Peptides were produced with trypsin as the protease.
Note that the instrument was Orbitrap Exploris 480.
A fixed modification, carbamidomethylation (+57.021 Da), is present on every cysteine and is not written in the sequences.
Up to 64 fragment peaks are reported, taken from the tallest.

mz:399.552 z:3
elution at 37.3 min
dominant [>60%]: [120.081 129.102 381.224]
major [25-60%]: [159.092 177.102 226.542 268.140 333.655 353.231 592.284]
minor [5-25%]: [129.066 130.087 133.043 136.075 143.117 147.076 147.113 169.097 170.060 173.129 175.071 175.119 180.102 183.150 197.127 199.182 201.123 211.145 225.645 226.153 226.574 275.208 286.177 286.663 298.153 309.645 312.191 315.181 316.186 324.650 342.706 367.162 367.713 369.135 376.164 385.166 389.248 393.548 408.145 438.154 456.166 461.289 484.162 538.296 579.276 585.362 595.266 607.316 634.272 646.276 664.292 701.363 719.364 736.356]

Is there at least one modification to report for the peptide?
Modified: yes (cyclisation to pyroglutamate on the N-terminus).

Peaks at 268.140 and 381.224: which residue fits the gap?
gap=113.084; residue=leucine or isoleucine (L/I); residue mass=113.084

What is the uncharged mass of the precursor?
The value is 1195.634 Da, the product of (m/z − 1.00728) and 3.

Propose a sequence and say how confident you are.
(pyro)-QRLPEEWKK [high]

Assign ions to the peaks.
mz,ion
129.102,y(1)-H2O
130.087,y(1)-NH3
147.113,y(1)
159.092,imm W
268.140,b(2)
275.208,y(2)
286.663,y(4)-H2O++
353.231,a(3)
381.224,b(3)
393.548,precursor-H2O+++
461.289,y(3)
607.316,b(5)
701.363,y(5)-H2O
719.364,y(5)
736.356,b(6)

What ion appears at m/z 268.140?
The peak at m/z 268.140 belongs to b(2), i.e. the first 2 residues (QR), charge 1+.

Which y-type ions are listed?
y1, y2, y3 and y5.